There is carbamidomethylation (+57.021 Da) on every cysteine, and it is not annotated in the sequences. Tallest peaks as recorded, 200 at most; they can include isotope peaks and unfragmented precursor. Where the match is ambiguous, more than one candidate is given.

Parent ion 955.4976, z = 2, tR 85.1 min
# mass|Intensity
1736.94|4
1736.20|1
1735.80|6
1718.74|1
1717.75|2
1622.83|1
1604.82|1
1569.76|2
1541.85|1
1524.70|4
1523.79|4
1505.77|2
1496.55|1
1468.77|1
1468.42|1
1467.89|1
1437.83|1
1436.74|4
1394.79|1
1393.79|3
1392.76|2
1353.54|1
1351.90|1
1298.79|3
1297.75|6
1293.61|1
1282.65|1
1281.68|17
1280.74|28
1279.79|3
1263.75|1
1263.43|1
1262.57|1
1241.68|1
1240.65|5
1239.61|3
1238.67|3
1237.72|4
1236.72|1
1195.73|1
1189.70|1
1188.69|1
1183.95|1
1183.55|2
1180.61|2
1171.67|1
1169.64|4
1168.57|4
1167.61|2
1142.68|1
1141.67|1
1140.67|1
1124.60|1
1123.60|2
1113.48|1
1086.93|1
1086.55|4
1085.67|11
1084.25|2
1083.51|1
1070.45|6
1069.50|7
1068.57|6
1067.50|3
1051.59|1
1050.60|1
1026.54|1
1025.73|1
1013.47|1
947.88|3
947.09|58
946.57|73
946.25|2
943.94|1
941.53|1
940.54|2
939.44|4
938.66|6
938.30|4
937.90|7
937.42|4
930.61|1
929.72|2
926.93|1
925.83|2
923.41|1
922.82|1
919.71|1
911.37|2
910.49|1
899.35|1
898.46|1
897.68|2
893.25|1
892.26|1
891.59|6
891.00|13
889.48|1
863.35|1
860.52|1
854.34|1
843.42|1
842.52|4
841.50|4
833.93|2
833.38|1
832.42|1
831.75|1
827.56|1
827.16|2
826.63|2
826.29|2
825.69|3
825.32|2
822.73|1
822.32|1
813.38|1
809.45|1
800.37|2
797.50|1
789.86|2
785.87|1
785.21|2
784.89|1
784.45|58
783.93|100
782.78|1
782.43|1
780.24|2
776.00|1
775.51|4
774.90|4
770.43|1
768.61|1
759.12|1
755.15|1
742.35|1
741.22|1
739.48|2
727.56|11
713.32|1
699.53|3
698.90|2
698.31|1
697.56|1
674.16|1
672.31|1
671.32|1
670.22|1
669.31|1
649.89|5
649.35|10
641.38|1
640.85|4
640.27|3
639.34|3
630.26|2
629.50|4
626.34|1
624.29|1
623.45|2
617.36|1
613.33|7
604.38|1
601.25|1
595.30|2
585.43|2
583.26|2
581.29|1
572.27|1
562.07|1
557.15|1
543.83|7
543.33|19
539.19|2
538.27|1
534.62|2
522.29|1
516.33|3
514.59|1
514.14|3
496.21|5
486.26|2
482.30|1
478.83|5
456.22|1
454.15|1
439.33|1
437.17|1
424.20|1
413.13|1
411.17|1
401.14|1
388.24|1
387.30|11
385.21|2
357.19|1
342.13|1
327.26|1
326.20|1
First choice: EVDIGVPDENGRLEVLR - firm, 99%
Elemental formula: C81H136N24O29; Mass error: -5.2 ppm; Intensity explained: 47%; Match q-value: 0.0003; Protein match: Cell division cycle protein 48 (AB1Y20_016926, A0AB34ICJ4); Protein positions: 339-355; Precursor neutral mass: 1908.981 Da; Order taken from the database: G5-V6, P7-D8, G11-R12, V15-L16
Fragment annotation: 387.30 = y3, 388.24 = y3 M+1, 478.83 = y8²⁺, 486.26 = a5, 496.21 = b5-H2O, 516.33 = y4, 543.33 = y9²⁺, 585.43 = a6, 595.30 = b6-H2O, 613.33 = b6, 629.50 = y5, 649.35 = y11²⁺, 727.56 = y13²⁺, 783.93 = y14²⁺, 825.32 = b8, 841.50 = y15²⁺, 891.00 = y16²⁺, 946.57 = precursor-H2O²⁺, 1068.57 = b10, 1085.67 = y9, 1086.55 = y9 M+1, 1279.79 = y11-H2O, 1280.74 = y11-NH3, 1281.68 = b12, 1282.65 = b12 M+1, 1297.75 = y11, 1298.79 = y11 M+1, 1436.74 = y13-NH3, 1437.83 = y13-NH3 M+1, 1523.79 = b14, 1524.70 = b14 M+1, 1735.80 = b16

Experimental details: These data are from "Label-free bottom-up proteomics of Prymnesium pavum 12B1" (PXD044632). The sample comes from Prymnesium parvum. The sample: strain: 12B1; material: lyophilized cell pellet; extract: tryptic peptides (urea/SDS lysate). Digestion enzyme: trypsin. The fragmentation method was CID, and the measurements were made on Orbitrap Fusion. Low-resolution MS/MS; allow 0.5 m/z on fragment masses.